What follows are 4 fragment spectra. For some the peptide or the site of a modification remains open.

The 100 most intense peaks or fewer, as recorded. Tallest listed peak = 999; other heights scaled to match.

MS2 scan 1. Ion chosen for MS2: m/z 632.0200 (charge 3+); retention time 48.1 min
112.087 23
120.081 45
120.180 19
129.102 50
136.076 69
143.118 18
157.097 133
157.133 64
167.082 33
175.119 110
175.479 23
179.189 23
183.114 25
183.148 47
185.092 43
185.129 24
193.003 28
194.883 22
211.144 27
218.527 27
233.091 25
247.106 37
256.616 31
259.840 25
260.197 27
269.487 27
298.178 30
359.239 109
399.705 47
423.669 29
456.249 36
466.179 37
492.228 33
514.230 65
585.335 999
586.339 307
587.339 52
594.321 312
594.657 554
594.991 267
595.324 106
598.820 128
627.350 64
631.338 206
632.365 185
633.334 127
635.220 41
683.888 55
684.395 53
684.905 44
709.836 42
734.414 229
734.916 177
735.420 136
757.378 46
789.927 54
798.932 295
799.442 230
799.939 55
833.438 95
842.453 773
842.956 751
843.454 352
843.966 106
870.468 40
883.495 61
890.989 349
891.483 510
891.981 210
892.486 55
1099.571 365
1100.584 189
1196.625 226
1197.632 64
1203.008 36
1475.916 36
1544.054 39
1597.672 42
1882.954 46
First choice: IPSETLNRILGDPEALR, probability 0.99
Mods: none | Elemental formula: C82H140N24O27 | Monoisotopic mass: 1893.0320 Da | Precursor error: +3.3 ppm | Organism: Homo sapiens | Observed mass: 1893.038 Da
Fragment ions:
imm(R-NH3): 112.087
internal PS-CO: 157.097
internal AL-CO: 157.133
internal PS-H2O: 167.082
y1: 175.119
a2: 183.148
internal PS: 185.092
internal AL: 185.129
b2: 211.144
b3: 298.178
y3: 359.239
b8(2+): 456.249
y5: 585.335
y5 isotope: 586.339
y5 2nd isotope: 587.339
y16(3+): 594.321
y16(3+) isotope: 594.657
y16(3+) 2nd isotope: 594.991
y16(3+) 3rd isotope: 595.324
y11(2+): 627.350
y12(2+): 683.888
y12(2+) isotope: 684.395
y13(2+): 734.414
y13(2+) isotope: 734.916
y13(2+) 2nd isotope: 735.420
y7: 757.378
y14-H2O(2+): 789.927
y14(2+): 798.932
y15-H2O(2+): 833.438
y15(2+): 842.453
y15(2+) isotope: 842.956
y15(2+) 2nd isotope: 843.454
y8: 870.468
y16(2+): 890.989
y16(2+) isotope: 891.483
y16(2+) 2nd isotope: 891.981
y16(2+) 3rd isotope: 892.486

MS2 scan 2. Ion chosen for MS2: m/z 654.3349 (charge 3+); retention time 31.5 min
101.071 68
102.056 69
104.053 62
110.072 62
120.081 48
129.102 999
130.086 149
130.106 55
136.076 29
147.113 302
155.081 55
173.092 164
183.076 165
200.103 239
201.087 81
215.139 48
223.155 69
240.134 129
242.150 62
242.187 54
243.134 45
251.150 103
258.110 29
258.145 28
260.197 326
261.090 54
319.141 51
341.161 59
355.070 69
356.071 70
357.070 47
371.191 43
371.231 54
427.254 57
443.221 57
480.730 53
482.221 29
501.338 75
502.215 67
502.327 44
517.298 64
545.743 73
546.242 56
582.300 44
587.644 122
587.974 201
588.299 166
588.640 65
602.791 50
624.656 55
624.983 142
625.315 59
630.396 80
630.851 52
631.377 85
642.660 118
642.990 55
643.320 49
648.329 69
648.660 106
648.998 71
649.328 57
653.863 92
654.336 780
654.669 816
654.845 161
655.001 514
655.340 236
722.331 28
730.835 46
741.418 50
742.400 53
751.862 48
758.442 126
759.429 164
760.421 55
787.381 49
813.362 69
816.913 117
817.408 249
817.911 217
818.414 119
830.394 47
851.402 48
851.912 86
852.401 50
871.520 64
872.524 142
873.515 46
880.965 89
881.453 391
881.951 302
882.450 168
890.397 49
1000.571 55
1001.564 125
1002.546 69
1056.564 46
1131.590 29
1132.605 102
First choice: AQKDEEKMEIQ[Deamidated]EIQLK, probability 0.55; or AQKDEEKMEIQEIQ[Deamidated]LK, probability 0.40
Too few site-determining ions to place the modification firmly.
Organism: Homo sapiens | Observed mass: 1959.983 Da
Fragment ions (first sequence):
imm(Q): 101.071
imm(E): 102.056
imm(M): 104.053
y1-H2O: 129.102
y1-NH3: 130.086
y1-H2O isotope: 130.106
y1: 147.113
b2-NH3: 183.076
b2: 200.103
y2-H2O: 242.187
y2: 260.197
internal EIQ: 371.191
y3-NH3: 371.231
b4: 443.221
b8(2+): 480.730
y4: 501.338
internal KDEE: 502.215
y14(3+): 587.974
y10(2+): 630.851
precursor-H2O(3+): 648.329
precursor-NH3(3+): 648.660
precursor-NH3(3+) isotope: 648.998
precursor-NH3(3+) 2nd isotope: 649.328
precursor(3+): 654.336
precursor(3+) isotope: 654.669
precursor(3+) 2nd isotope: 655.001
precursor(3+) 3rd isotope: 655.340
b12-NH3(2+): 722.331
b12(2+): 730.835
y6-H2O: 741.418
y6-NH3: 742.400
y6: 759.429
b13(2+): 787.381
y13(2+): 817.408
y13(2+) isotope: 817.911
y13(2+) 2nd isotope: 818.414
b14(2+): 851.402
y7: 872.524
y14(2+): 881.453
y14(2+) isotope: 881.951
y14(2+) 2nd isotope: 882.450
y8: 1001.564
y9: 1132.605

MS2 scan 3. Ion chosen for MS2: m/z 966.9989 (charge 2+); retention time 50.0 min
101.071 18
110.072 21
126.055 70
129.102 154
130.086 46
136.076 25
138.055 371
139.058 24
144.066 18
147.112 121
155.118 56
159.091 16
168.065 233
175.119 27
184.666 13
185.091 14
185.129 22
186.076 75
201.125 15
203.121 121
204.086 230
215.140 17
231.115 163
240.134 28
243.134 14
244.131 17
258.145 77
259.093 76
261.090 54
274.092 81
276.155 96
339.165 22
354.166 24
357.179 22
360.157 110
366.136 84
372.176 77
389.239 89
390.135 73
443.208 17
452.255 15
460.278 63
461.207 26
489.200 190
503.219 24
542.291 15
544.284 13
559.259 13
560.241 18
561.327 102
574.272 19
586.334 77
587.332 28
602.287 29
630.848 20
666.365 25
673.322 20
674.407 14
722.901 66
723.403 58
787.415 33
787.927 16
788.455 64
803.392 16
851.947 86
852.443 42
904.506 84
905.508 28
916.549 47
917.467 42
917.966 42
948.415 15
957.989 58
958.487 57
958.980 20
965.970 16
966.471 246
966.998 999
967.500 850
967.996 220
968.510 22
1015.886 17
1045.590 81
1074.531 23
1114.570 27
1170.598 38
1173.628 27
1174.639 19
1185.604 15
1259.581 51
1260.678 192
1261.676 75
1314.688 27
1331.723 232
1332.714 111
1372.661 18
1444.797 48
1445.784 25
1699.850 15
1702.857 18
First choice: VMEEIASQEKNITALEK, probability 0.99
Mods: none | Elemental formula: C82H141N21O30S | Monoisotopic mass: 1931.9874 Da | Precursor error: -2.1 ppm | Organism: Homo sapiens | Observed mass: 1931.983 Da
Fragment ions:
imm(Q): 101.071
y1-H2O: 129.102
y1-NH3: 130.086
y1: 147.112
internal IA: 185.129
a2: 203.121
internal IT: 215.140
b2: 231.115
internal EI: 243.134
y2-H2O: 258.145
internal EE: 259.093
internal ME: 261.090
y2: 276.155
internal EEI-H2O: 354.166
b3: 360.157
internal EEI: 372.176
y3: 389.239
internal MEE: 390.135
y4: 460.278
a4: 461.207
b4: 489.200
internal MEEI: 503.219
y5: 561.327
b5: 602.287
y11(2+): 630.848
y12(2+): 666.365
b6: 673.322
y6: 674.407
y13(2+): 722.901
y13(2+) isotope: 723.403
y14(2+): 787.415
y7: 788.455
y15(2+): 851.947
y15(2+) isotope: 852.443
y8: 916.549
y16(2+): 917.467
y16(2+) isotope: 917.966
precursor-H2O(2+): 957.989
precursor-H2O(2+) isotope: 958.487
precursor(2+): 966.998
precursor(2+) isotope: 967.500
precursor(2+) 2nd isotope: 967.996
y9: 1045.590
y10: 1173.628
y10 isotope: 1174.639
b11: 1259.581
y11: 1260.678
y11 isotope: 1261.676
y12-NH3: 1314.688
y12: 1331.723
b12: 1372.661
y13: 1444.797
y15: 1702.857

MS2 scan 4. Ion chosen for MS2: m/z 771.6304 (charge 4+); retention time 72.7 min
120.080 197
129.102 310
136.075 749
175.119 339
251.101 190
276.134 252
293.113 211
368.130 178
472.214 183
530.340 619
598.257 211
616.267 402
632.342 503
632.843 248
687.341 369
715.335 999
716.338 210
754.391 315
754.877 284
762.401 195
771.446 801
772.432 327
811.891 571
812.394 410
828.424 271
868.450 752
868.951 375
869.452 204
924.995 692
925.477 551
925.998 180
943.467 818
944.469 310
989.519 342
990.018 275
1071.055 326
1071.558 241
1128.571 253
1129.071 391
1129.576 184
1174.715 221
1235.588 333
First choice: RAEDGSVIDYELIDQ[Deamidated]DARDLYDAGVKR, probability 0.85; or RAEDGSVIDYELIDQDARDLYDAGVKR at M+1, probability 0.05
The extra dalton could be deamidation or an isotope peak.
Mods: deamidation on Q15 | Elemental formula: C131H207N37O49 | Monoisotopic mass: 3082.4843 Da | Precursor error: +2.6 ppm | Organism: Homo sapiens | Observed mass: 3082.492 Da
Fragment ions (first sequence):
imm(Y): 136.075
y1: 175.119
internal YE: 293.113
b4: 472.214
y5: 530.340
b6-H2O: 598.257
b6: 616.267
y11(2+): 632.342
y11(2+) isotope: 632.843
a7: 687.341
b7: 715.335
b7 isotope: 716.338
y14(2+): 811.891
y14(2+) isotope: 812.394
b8: 828.424

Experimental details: In terms of species, the sample is from Homo sapiens. Digestion protease: trypsin. The data were collected using HCD fragmentation.